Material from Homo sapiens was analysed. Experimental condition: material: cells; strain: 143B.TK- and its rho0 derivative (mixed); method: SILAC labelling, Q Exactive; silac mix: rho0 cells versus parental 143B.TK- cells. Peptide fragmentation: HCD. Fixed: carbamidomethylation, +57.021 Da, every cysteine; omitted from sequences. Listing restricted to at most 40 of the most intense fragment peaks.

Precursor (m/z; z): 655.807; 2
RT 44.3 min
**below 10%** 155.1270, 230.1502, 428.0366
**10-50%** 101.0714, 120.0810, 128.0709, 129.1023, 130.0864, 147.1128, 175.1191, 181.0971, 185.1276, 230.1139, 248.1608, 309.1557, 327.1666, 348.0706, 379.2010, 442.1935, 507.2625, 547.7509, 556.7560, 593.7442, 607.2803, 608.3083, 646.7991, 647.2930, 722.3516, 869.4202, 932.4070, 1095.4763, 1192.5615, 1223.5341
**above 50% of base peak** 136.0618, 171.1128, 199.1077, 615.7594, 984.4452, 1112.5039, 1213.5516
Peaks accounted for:
101.07	imm Q
120.08	imm F
129.10	y1-H2O
130.09	y1-NH3
147.11	y1
171.11	a2
181.10	b2-H2O
199.11	b2
230.11	int. TQ
230.15	y2-H2O
248.16	y2
309.16	b3-H2O
327.17	b3
379.20	y3
442.19	b4
507.26	y4
547.75	y9-H2O^2
556.76	y9^2
607.28	y10^2
608.31	y5
646.80	prec-H2O^2
647.29	prec-NH3^2
722.35	y6
869.42	y7
932.41	b8
984.45	y8
1095.48	y9-NH3
1112.50	y9
1213.55	y10
Peptide call: PTQDFNTQMTK, firm, 99%
Modified residues: none
Calculated mass: 1309.5973 Da
Share of listed intensity explained: 80%
Protein match: Ubiquitin carboxyl-terminal hydrolase 13 (USP13, Q92995)
Position in protein: 379-389
Precursor neutral mass: 1309.599 Da
Order not shown by the fragments: none